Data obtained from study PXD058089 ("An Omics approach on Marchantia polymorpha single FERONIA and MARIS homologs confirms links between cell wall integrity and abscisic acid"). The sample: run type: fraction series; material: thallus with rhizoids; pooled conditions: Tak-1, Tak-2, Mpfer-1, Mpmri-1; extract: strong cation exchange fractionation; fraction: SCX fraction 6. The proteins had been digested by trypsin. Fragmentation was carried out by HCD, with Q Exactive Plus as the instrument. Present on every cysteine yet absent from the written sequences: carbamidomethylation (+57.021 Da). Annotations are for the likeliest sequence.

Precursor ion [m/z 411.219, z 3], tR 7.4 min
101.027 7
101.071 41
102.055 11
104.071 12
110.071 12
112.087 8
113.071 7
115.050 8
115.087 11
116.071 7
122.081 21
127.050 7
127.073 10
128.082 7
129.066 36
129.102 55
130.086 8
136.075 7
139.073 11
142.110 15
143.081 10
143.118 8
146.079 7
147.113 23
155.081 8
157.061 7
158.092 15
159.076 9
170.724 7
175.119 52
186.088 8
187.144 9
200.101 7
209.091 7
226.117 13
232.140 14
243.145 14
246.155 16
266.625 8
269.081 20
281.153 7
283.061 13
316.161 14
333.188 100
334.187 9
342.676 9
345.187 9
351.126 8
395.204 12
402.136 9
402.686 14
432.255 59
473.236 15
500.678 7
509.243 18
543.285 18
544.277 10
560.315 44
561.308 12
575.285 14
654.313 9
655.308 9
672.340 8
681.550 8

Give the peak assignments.
| m/z | ion |
|---|---|
| 175.119 | y1+ |
| 246.155 | y2+ |
| 333.188 | y3+ |
| 432.255 | y4+ |
| 560.315 | y5+ |
| 243.145 | b2+ |
| 473.236 | b4+ |
| 544.277 | b5+ |
| 158.092 | y1-NH3+ |
| 316.161 | y3-NH3+ |
| 543.285 | y5-NH3+ |
| 226.117 | b2-NH3+ |
| 113.071 | b2-H2O++ |
| 654.313 | b6-H2O+ |
| 655.308 | b6-NH3+ |
| 159.076 | int SA |
| 200.101 | int AQ |
| 101.071 | imm Q |
| 102.055 | imm E |
| 112.087 | imm R-NH3 |

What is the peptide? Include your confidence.
NKTEAQQVSAR (confidence 0.99)

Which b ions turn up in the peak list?
b2, b4 and b5.

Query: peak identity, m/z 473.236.
Identity of m/z 473.236: b4+ - the first 4 residues (NKTE), charge 1+.

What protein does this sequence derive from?
FBD domain-containing protein (AXG93_3457s1470, A0A176VZJ1), residues 22 to 32; number of other genes with the same peptide: 1.

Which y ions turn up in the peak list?
y1, y2, y3, y4 and y5.